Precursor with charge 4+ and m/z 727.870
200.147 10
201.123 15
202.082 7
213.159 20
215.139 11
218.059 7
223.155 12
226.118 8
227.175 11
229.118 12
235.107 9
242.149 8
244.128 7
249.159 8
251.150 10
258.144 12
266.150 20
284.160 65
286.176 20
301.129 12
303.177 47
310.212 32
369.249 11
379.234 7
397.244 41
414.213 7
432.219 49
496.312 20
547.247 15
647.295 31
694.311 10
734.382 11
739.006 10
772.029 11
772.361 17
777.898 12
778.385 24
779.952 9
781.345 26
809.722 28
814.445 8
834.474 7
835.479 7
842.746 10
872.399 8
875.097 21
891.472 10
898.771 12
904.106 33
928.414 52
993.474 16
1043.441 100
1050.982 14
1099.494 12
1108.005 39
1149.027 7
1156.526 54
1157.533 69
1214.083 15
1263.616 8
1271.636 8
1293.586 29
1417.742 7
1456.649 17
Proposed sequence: VVSPVLVNDKNSSLYHIDFSFDEQR - 99%
PTMs: none
Theoretical neutral mass: 2907.4403 Da
Share of listed intensity explained: 82%
Backbone bonds with an ion: 19 of 24
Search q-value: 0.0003
Neutral mass: 2907.451 Da
Labelled peaks: [(1043.441, "y8"), (1157.533, "y19++"), (284.160, "int(VSP)"), (1156.526, "y9"), (928.414, "y7"), (432.219, "y3"), (303.177, "y2"), (397.244, "int(SPVL)"), (1108.005, "y18++"), (904.106, "y23+++"), (310.212, "int(PVL)"), (647.295, "y10++"), (1293.586, "y10"), (809.722, "y20+++"), (781.345, "y6"), (875.097, "y22+++"), (266.150, "int(VSP-H2O)"), (213.159, "int(VL)"), (286.176, "b3"), (772.361, "y19+++ isotope"), (1456.649, "y11"), (993.474, "y16++"), (1214.083, "y20++"), (201.123, "int(SL)"), (547.247, "y4"), (1050.982, "y17++"), (229.118, "int(ID)"), (1099.494, "y18-NH3++"), (223.155, "int(HI-CO)"), (301.129, "int(YH)"), (772.029, "y19+++"), (694.311, "y5"), (251.150, "int(HI)"), (739.006, "y18+++"), (842.746, "y21+++"), (235.107, "int(FS)"), (872.399, "y14++"), (1263.616, "y21++"), (202.082, "int(NS)"), (414.213, "y3-H2O"), (1149.027, "y19-NH3++"), (244.128, "int(DK)")]

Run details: Protease for the digest: trypsin. Setup: Q Exactive, HCD.